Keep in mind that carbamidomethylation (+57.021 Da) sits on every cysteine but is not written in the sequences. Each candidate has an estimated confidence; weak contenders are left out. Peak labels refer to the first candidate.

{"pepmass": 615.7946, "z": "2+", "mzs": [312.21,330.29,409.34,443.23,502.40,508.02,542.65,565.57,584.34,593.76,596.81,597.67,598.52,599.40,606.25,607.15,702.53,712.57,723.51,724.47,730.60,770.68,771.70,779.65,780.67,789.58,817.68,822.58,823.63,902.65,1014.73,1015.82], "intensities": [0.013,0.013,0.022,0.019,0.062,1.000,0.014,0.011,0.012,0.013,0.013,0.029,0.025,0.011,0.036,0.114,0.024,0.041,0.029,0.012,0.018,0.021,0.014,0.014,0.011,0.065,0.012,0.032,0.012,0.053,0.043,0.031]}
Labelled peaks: 409.34 (y3 +FSR); 770.68 (y6 +YVV); 1014.73 (y8 +PM[Oxidation]); 508.02 (y8(2+)); 723.51 (b6); 822.58 (b7 +V); 606.25 (b5-18); 607.15 (prec-18(2+)); 724.47 (b6+i); 823.63 (b7+i); 1015.82 (y8+i)
Candidates:
1. TDPM[Oxidation]YVVFSR [very high, 99%]
Modifications: oxidation on M4
Theoretical neutral mass: 1229.5751 Da
Bond coverage: 4 of 9
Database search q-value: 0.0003
Measured neutral mass: 1229.575 Da
Stretches of unproven order: T1-D2, P3-M4, Y5-V6, F8-R10

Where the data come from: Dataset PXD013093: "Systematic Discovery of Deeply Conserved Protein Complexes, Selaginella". organism=Selaginella moellendorffii. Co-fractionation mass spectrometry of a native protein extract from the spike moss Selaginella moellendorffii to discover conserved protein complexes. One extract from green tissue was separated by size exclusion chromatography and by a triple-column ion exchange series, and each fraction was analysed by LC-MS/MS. Sample conditions: run type: fraction series; material: green tissue; extract: native protein extract, size exclusion chromatography; fraction: SEC fraction 30. enzyme=trypsin. Data were collected on Orbitrap Fusion Lumos. Fragment tolerance: 0.5 m/z.